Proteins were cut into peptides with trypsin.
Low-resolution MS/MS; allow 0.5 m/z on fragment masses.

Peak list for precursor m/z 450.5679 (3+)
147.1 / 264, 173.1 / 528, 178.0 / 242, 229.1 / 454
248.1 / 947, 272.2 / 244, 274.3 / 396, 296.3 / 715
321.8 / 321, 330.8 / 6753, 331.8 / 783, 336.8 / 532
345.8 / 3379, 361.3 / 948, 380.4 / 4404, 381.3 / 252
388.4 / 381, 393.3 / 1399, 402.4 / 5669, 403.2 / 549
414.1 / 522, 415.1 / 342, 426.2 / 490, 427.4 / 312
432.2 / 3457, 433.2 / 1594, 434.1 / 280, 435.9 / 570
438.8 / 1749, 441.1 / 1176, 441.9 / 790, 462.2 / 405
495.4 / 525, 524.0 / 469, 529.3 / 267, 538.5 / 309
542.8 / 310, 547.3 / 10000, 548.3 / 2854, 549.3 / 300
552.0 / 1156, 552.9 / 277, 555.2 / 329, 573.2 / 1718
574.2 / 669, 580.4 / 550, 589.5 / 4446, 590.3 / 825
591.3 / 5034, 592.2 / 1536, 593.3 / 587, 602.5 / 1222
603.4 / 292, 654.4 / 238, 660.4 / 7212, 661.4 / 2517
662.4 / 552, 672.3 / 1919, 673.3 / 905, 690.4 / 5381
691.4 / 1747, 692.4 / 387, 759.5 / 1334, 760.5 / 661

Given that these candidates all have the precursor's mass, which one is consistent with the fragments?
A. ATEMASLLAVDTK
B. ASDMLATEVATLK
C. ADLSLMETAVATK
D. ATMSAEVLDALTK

It's D: ATMSAEVLDALTK. Matched b and y ions: 9 for A, 10 for B, 5 for C and 16 for D.

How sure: 0.99
Identified fragments: 147.1 = y1 | 173.1 = b2 | 248.1 = y2 | 330.8 = y6^2 | 345.8 = b7^2 | 361.3 = y3 | 380.4 = y7^2 | 393.3 = b8-H2O^2 | 402.4 = b8^2 | 432.2 = y4 | 462.2 = b5 | 547.3 = y5 | 548.3 = y5 isotope | 552.0 = b11^2 | 573.2 = b6-H2O | 574.2 = b6-H2O isotope | 589.5 = y11^2 | 591.3 = b6 | 592.2 = b6 isotope | 602.5 = b12^2 | 660.4 = y6 | 661.4 = y6 isotope | 672.3 = b7-H2O | 673.3 = b7-H2O isotope | 690.4 = b7 | 691.4 = b7 isotope | 759.5 = y7 | 760.5 = y7 isotope